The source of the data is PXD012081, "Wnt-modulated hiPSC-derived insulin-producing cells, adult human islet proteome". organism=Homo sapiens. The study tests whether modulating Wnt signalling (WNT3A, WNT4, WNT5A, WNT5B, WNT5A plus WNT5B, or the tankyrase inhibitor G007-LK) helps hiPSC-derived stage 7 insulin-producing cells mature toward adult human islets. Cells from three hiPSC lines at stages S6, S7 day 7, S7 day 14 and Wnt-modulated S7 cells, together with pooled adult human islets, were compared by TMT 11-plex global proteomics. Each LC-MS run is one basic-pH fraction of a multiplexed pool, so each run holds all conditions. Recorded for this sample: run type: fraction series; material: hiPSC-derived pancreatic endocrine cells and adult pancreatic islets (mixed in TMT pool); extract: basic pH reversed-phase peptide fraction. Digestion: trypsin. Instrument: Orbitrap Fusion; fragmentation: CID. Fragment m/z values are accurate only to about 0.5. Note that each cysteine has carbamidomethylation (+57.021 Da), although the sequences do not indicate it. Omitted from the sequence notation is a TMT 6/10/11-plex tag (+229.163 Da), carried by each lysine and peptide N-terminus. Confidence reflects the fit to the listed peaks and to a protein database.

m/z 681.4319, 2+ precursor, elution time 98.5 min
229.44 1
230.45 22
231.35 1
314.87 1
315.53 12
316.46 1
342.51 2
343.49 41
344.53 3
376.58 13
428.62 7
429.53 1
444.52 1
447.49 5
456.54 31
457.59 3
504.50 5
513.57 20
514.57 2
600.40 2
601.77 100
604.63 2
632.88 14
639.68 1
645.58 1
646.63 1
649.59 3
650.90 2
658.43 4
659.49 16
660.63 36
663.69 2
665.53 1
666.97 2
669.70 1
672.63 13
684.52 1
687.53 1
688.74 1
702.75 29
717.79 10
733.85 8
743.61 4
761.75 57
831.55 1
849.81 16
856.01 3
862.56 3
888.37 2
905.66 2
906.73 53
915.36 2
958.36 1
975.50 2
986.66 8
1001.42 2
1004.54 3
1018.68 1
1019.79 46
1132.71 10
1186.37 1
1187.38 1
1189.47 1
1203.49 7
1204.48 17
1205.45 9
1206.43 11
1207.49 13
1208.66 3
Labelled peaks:
| m/z | ion |
|---|---|
| 376.58 | y1 +K |
| 447.49 | y2 +A |
| 504.50 | y3 +G |
| 601.77 | y4 +P |
| 702.75 | y5 +T |
| 849.81 | y6 +F |
| 906.73 | y7 +G |
| 1019.79 | y8 +I |
| 343.49 | b1 +L |
| 456.54 | b2 +I |
| 513.57 | b3 +G |
| 660.63 | b4 +F |
| 761.75 | b5 +T |
| 986.66 | b8 +PGA |
| 743.61 | b5-H2O |
| 315.53 | a1 |
| 428.62 | a2 |
| 672.63 | prec-H2O++ |
| 457.59 | b2 isotope |
| 514.57 | b3 isotope |
Peptide call: LIGFTPGAK [secure, 99%]
Chemical formula: C59[13C]8H110N12[15N]2O15; Theoretical neutral mass: 1360.8484 Da; Bond coverage: 8 of 8; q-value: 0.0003; Source protein: Transmembrane protein 94 (TMEM94, Q12767); Protein positions: 636-644; Precursor neutral mass: 1360.849 Da; Residues the ladder does not order: none